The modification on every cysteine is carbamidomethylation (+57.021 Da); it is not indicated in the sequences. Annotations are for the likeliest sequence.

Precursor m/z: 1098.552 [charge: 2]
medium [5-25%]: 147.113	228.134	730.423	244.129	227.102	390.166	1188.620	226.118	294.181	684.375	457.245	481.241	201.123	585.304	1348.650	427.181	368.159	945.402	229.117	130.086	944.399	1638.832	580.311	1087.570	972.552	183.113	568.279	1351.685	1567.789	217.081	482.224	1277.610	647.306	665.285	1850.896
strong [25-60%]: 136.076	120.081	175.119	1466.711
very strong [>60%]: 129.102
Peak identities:
* 147.113 = y1 +K
* 481.241 = y4 +GYN
* 580.311 = y5 +V
* 1567.789 = y14
* 1638.832 = y15 +A
* 229.117 = b2 +LN(deam)
* 129.102 = y1-H2O
* 130.086 = y1-NH3
* 244.129 = y2-NH3
* 427.181 = b4-H2O
* 201.123 = a2
* 136.076 = imm. Y
Suggested sequence: LN(deam)ESIADETN(deam)LTLTVVGYNK (0.80); anything else (0.20)
Observed mass: 2195.089 Da

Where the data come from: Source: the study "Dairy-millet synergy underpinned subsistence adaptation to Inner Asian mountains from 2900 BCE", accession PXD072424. Conditions of this sample: organism: Homo sapiens; material: dental calculus; extract: EDTA demineralization, FASP tryptic digest. Enzyme: trypsin. These spectra were measured on Q Exactive HF.